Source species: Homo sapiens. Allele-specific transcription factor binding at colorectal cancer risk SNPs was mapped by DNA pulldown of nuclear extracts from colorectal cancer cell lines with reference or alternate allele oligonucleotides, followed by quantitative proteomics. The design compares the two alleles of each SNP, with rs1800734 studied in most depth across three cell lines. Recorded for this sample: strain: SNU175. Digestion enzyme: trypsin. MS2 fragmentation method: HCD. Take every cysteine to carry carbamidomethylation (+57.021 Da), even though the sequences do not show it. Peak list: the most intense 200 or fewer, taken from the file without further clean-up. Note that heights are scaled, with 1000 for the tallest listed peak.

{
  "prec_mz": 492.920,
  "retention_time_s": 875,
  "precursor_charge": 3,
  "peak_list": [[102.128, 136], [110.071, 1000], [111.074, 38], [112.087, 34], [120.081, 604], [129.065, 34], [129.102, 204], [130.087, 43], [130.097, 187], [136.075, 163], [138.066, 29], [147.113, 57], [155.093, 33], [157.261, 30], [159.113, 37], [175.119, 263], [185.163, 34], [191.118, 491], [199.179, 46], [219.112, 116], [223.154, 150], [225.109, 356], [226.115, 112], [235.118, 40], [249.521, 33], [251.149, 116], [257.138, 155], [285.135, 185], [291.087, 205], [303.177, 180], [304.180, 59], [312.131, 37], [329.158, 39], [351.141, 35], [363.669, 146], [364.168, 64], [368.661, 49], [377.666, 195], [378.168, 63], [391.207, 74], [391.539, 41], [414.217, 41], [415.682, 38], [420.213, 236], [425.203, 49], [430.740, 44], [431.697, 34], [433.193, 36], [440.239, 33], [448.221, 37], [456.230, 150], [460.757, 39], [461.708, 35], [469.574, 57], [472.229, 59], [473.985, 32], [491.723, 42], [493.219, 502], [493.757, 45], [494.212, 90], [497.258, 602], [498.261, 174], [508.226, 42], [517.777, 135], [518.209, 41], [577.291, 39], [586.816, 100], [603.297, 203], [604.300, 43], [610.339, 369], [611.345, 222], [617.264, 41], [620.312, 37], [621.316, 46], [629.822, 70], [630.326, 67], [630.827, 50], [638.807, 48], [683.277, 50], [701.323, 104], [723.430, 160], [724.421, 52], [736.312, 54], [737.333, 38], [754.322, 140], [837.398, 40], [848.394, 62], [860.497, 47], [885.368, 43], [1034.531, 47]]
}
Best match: AFSHSSHLIGHQR (0.99)
Chemical formula: C64H97N23O18
Calculated mass: 1475.7382 Da
Intensity explained: 54%
Species: Homo sapiens
Neutral mass: 1475.738 Da
Order not fixed by the main ion series: A1-F2
Matched peaks: y1+ 175.119, y2+ 303.177, y3+ 440.239, y4+ 497.258, y5+ 610.339, y6+ 723.430, y7++ 430.740, y9++ 517.777, y10+++ 391.207, y11++ 629.822, b2+ 219.112, b6+ 617.264, b7+ 754.322, b7++ 377.666, y11-NH3++ 621.316, b7-H2O+ 736.312, b7-H2O++ 368.661, b8-H2O++ 425.203, a2+ 191.118, internal HL-CO 223.154, internal HL 251.149, internal SHS 312.131, Imm-H 110.071, Imm-R-NH3 112.087, Imm-F 120.081, Imm-H 13C 111.074, y2+ 13C 304.180, b7++ 13C 378.168, y10+++ 13C 391.539, y4+ 13C 498.261, y5+ 13C 611.345, y11++ 13C 630.326, y11++ 13C2 630.827